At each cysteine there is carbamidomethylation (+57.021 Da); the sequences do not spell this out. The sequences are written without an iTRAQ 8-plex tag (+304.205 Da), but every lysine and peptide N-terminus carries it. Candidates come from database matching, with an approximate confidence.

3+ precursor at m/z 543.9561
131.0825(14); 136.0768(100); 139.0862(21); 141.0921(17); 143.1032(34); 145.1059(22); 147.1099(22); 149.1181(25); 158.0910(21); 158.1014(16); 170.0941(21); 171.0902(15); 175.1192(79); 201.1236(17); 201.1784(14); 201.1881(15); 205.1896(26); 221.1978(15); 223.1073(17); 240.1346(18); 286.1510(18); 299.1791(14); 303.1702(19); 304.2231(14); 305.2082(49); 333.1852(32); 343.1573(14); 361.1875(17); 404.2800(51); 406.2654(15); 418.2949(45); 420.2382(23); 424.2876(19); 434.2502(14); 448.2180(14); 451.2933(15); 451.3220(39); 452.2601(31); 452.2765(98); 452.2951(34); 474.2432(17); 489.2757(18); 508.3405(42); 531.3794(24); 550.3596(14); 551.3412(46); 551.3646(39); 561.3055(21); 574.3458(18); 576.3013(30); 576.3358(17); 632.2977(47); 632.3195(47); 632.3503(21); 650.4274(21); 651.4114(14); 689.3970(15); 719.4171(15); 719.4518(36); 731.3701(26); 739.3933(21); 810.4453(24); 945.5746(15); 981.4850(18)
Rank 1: LSSM(ox)AMISGLSGR (high, 90%); LSSMAM(ox)ISGLSGR (very low, 10%)
Modified residues: oxidation on M4
Error: -4.2 ppm
Intensity explained: 16%
Backbone bonds with an ion: 7 of 12
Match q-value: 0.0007
Species: Felis catus
Observed mass: 1628.846 Da
Residues the ladder does not order: S2-M4, G9-G12
Matched peaks for the leading candidate: 175.1192 is y1, 418.2949 is b1, 576.3013 is y6, 810.4453 is b5, 158.0910 is y1-NH3, 739.3933 is b4, 489.2757 is y5, 574.3458 is b3-H2O, 689.3970 is y7

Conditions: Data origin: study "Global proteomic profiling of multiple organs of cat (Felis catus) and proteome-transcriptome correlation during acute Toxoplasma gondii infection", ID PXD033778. Species sampled: Felis catus. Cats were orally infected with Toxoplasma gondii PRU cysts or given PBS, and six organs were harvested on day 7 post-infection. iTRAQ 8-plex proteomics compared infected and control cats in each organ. Sample conditions: time: 7 days post-infection. The peptides come from proteins digested with trypsin. MS/MS acquired on TripleTOF 5600.